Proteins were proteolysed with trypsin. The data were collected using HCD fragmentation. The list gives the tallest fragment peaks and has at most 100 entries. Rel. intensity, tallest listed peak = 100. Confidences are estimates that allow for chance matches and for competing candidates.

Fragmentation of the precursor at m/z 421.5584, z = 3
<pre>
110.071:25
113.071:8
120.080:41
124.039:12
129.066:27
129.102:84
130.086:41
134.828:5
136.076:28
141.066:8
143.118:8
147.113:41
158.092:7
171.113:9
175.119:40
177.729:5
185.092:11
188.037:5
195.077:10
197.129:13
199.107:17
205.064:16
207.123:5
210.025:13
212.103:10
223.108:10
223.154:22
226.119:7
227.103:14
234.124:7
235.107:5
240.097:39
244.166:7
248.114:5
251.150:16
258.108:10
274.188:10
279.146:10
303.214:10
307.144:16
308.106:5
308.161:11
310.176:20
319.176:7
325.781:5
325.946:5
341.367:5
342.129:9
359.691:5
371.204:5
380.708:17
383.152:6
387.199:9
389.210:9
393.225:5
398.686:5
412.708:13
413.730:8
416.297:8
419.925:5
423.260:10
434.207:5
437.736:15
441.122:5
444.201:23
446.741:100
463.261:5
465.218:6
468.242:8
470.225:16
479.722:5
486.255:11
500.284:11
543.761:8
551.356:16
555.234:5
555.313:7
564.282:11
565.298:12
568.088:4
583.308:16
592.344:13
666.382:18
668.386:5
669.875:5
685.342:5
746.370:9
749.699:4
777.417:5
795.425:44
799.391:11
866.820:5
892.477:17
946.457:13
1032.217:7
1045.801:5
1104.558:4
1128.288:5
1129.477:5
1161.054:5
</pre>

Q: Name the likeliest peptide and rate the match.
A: {"EQIPEDKLYK": "confident, 99%"}

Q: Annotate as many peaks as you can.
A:
* 129.102 = y1-H2O
* 130.086 = y1-NH3
* 136.076 = Y immonium
* 147.113 = y1
* 240.097 = b2-H2O
* 258.108 = b2
* 310.176 = y2
* 342.129 = int. PED
* 389.210 = y6-H2O 2+
* 423.260 = y3
* 437.736 = y7-H2O 2+
* 446.741 = y7 2+
* 468.242 = b4
* 470.225 = int. PEDK
* 486.255 = int. EDKL
* 551.356 = y4
* 583.308 = int. PEDKL
* 666.382 = y5
* 746.370 = int. PEDKLY
* 777.417 = y6-H2O
* 795.425 = y6
* 892.477 = y7

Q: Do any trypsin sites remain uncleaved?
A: Uncut after K7; total 1.